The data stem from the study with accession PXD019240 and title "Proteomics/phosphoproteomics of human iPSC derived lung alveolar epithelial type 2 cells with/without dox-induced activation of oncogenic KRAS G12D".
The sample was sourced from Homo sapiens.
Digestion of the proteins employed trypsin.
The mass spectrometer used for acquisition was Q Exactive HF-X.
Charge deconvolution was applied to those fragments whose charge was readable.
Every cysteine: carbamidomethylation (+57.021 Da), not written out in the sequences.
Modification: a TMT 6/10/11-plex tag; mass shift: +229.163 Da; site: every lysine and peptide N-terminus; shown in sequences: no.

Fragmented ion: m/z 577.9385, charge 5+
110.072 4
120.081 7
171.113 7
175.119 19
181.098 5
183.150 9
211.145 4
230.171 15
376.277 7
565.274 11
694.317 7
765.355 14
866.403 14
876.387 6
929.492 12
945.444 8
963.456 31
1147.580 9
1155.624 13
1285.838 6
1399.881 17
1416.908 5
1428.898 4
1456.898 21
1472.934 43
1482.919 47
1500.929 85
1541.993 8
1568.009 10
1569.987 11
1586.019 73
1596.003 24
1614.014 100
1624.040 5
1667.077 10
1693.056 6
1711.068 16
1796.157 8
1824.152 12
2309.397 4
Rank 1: KFGKHGGTIPIVPTAEFQDR
Match probability: 99%
Chemical formula: C124[13C]12H216N31[15N]3O34
Calculated mass: 2884.6532 Da
Explained intensity: 81%
Protein's organism: Homo sapiens
Explained peaks:
b9: 1614.014
b8: 1500.929
a9: 1586.019
b8-H2O: 1482.919
a8: 1472.934
y8: 963.456
b9-H2O: 1596.003
y1: 175.119
b7: 1399.881
b10: 1711.068
whole tag: 230.171
y6: 765.355
y7: 866.403
b11: 1824.152
y4: 565.274
internal-IP-CO: 183.150
y8-H2O: 945.444
a11: 1796.157
Imm-F: 120.081
y5: 694.317
b5: 1285.838
b10-H2O: 1693.056
Imm-H: 110.072
internal-IP: 211.145